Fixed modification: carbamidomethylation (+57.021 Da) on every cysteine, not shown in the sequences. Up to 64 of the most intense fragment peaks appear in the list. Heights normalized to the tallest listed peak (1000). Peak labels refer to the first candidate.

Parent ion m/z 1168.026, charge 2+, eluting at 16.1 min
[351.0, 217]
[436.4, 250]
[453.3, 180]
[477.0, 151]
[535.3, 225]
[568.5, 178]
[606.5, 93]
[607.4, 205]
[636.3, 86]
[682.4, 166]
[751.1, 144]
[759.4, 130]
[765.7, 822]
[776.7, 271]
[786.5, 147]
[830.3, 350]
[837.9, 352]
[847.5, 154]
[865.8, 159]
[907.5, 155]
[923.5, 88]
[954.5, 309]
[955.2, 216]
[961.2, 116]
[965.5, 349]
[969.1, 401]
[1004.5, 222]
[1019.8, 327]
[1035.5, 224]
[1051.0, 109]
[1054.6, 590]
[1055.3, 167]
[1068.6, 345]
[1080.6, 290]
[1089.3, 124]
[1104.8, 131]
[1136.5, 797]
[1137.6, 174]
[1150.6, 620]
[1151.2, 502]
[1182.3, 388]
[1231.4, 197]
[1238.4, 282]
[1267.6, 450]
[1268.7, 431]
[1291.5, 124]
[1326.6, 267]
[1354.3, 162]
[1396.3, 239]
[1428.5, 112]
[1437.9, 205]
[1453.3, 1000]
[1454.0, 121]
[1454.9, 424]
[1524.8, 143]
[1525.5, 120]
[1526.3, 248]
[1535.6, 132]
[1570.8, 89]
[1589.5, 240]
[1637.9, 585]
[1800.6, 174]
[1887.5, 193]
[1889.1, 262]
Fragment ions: 535.3 -> y5, 965.5 -> y9, 1136.5 -> y11 +GN, 1267.6 -> y12 +M, 1637.9 -> y16, 1054.6 -> y21²⁺, 1068.6 -> b11, 1570.8 -> b16, 1137.6 -> y11+i, 1268.7 -> y12+i
Sequences that fit:
* NIGENGLLAGEMGNAEDDSTEAK - 99%
Elemental formula: C93H151N27O41S
Theoretical neutral mass: 2334.0281 Da
Cleavages seen: 7 of 22
Observed mass: 2334.037 Da

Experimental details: The sample is from Arabidopsis thaliana. Digestion of the proteins employed trypsin. Peptides were fragmented with CID and the spectra were recorded on LTQ Orbitrap. MS2 resolution: low (0.5 m/z tolerance).